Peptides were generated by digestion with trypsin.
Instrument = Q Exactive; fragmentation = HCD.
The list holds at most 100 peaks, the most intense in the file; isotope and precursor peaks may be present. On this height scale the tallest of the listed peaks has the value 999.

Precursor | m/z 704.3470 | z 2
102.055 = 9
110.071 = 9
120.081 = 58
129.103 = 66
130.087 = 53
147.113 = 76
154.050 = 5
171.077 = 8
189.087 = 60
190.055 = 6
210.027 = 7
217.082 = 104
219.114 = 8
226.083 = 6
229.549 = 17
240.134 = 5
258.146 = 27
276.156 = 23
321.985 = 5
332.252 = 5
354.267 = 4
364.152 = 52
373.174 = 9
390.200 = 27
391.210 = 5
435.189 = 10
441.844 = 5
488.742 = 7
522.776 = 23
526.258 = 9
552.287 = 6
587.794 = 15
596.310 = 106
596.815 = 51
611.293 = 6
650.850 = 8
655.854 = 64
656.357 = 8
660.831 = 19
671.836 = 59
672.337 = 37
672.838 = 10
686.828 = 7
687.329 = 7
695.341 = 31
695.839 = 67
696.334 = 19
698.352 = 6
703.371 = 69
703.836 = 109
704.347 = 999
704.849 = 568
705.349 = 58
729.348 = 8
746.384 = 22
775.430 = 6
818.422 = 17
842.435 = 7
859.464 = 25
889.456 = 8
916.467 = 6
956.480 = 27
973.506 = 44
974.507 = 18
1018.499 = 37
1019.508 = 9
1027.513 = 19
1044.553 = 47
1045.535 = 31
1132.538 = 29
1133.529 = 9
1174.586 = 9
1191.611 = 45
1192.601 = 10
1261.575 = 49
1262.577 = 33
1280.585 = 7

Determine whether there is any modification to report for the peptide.
Nope.

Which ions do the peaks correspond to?
147.113 -> y1, 276.156 -> y2, 390.200 -> y3, 746.384 -> y6, 859.464 -> y7, 973.506 -> y8, 1044.553 -> y9, 522.776 -> y9++, 1191.611 -> y10, 596.310 -> y10++, 660.831 -> y11++, 217.082 -> b2, 364.152 -> b3, 435.189 -> b4, 818.422 -> b7, 889.456 -> b8, 1018.499 -> b9, 1132.538 -> b10, 1261.575 -> b11, 129.103 -> y1-H2O, 130.087 -> y1-NH3, 258.146 -> y2-H2O, 373.174 -> y3-NH3, 729.348 -> y6-NH3, 842.435 -> y7-NH3, 956.480 -> y8-NH3, 1027.513 -> y9-NH3, 1174.586 -> y10-NH3, 587.794 -> y10-NH3++, 189.087 -> a2, 695.341 -> prec-H2O++, 695.839 -> prec-NH3++, 704.347 -> prec++, 219.114 -> int FA, 102.055 -> immonium E, 120.081 -> immonium F, 596.815 -> y10++ isotope, 704.849 -> prec++ isotope, 705.349 -> prec++ 2nd isotope, 974.507 -> y8 isotope, 1019.508 -> b9 isotope, 1262.577 -> b11 isotope

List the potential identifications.
1. SEFANLRAENEK (prob. 99%)

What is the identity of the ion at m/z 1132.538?
m/z 1132.538 represents b10, namely the first 10 residues (SEFANLRAEN), charge 1+.

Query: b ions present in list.
b2, b3, b4, b7, b8, b9, b10 and b11.

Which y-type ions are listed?
y1, y2, y3, y6, y7, y8, y9, y10 and y11.

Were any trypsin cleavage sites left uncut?
1 missed, following R7.